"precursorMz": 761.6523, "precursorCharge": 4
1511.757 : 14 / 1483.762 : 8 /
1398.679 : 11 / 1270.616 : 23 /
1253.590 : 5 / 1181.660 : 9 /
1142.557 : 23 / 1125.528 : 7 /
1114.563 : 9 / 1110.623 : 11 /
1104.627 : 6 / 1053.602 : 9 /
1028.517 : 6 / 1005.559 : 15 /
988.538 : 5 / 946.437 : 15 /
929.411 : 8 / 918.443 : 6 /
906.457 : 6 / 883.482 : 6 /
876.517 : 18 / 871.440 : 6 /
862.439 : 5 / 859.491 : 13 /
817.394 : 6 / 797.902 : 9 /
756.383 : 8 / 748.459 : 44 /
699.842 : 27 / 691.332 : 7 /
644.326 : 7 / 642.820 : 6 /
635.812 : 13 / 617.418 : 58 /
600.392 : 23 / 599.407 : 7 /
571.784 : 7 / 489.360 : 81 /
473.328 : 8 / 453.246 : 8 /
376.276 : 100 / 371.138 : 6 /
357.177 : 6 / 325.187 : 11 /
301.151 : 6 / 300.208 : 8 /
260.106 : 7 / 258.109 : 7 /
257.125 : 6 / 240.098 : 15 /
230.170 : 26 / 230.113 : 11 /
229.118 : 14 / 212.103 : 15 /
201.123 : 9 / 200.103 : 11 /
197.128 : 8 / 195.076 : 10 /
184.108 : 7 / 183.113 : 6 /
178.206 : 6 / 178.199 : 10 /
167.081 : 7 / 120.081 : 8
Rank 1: NPSTNFREPVQQLTQAQVEQMQLK(tmt)
Est. probability: 0.99
Modifications: a TMT 6/10/11-plex tag on K24
Chemical formula: C128[13C]4H216N37[15N]O42S
Cleavages seen: 15 of 23
Taxon: Mus musculus
Stretches of unproven order: N1-P2, S3-R7, P9-V10, T14-A16
Fragment matches:
m/z 376.276: y(1)
m/z 489.360: y(2)
m/z 617.418: y(3)
m/z 748.459: y(4)
m/z 699.842: b(12) 2+
m/z 230.170: tag ion
m/z 1142.557: b(10)
m/z 600.392: y(3)-NH3
m/z 1270.616: b(11)
m/z 876.517: y(5)
m/z 240.098: EQ-H2O internal
m/z 212.103: b(2)
m/z 946.437: b(8)
m/z 1005.559: y(6)
m/z 229.118: VE internal
m/z 1511.757: b(13)
m/z 859.491: y(5)-NH3
m/z 635.812: b(11) 2+
m/z 325.187: PVQ internal
m/z 200.103: QA internal
m/z 1398.679: b(12)
m/z 230.113: TQ internal
m/z 195.076: b(2)-NH3
m/z 201.123: VE-CO internal
m/z 1114.563: a(10)
m/z 797.902: b(14)-H2O 2+
m/z 120.081: imm F
m/z 197.128: PV internal
m/z 929.411: b(8)-NH3
m/z 1483.762: a(13)
m/z 756.383: b(13) 2+
m/z 453.246: PVQQ internal
m/z 1125.528: b(10)-NH3
m/z 691.332: b(12)-NH3 2+
m/z 260.106: QM internal
m/z 599.407: y(3)-H2O
m/z 184.108: a(2)
m/z 258.109: EQ internal
m/z 571.784: b(10) 2+
m/z 817.394: b(7)
m/z 257.125: QQ internal
m/z 1104.627: y(7)
m/z 357.177: QVE internal
m/z 918.443: a(8)
m/z 906.457: b(16) 2+
m/z 301.151: TQA internal
m/z 988.538: y(6)-NH3
m/z 1253.590: b(11)-NH3

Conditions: Source species: Mus musculus. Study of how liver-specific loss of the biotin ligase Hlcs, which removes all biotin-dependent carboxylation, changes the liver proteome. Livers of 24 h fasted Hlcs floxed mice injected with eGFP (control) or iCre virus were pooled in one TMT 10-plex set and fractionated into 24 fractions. Recorded for this sample: run type: fraction series; material: liver; genotype: Hlcs floxed; time: 24 h fasted; tmt mix: eGFP-injected control and iCre-injected Hlcs liver knockout; fraction: 13. Protease for the digest: trypsin. Peptides were fragmented with HCD and the spectra were recorded on Orbitrap Fusion Lumos.